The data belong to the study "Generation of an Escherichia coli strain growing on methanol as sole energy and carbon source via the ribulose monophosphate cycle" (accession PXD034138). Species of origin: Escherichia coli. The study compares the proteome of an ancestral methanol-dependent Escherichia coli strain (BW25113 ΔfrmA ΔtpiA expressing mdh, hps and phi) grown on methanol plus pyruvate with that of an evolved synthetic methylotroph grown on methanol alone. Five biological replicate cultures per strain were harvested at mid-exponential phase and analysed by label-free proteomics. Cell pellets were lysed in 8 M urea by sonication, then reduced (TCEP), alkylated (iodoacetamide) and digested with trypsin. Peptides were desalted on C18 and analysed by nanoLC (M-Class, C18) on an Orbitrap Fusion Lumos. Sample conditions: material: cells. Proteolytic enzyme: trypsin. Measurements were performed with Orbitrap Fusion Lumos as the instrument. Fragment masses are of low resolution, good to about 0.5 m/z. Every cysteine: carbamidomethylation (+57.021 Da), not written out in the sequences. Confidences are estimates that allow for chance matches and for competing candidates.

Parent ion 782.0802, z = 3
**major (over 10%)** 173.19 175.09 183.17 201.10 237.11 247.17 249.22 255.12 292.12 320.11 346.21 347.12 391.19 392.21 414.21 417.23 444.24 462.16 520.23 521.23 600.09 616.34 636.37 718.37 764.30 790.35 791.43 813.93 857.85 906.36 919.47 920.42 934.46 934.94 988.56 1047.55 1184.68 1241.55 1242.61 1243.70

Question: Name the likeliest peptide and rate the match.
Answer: VTYLGPSGSQIGHKESIKDTAR
P(correct): 99%

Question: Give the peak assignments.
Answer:
175.09,y(1)
201.10,b(2)
347.12,y(3)
444.24,y(4)-H2O
462.16,y(4)
718.37,b(7)
790.35,y(7)
791.43,y(7) M+1
813.93,y(15)++
857.85,y(16)++
906.36,y(17)++
919.47,y(8)
934.46,y(18)++
1047.55,y(9)
1184.68,y(10)
1241.55,y(11)
1242.61,y(11) M+1

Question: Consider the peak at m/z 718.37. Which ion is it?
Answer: m/z: 718.37 | Ion: b(7) | Description: the first 7 residues (VTYLGPS), charge 1+

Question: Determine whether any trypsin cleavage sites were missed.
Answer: 2 missed, following K14 and K18.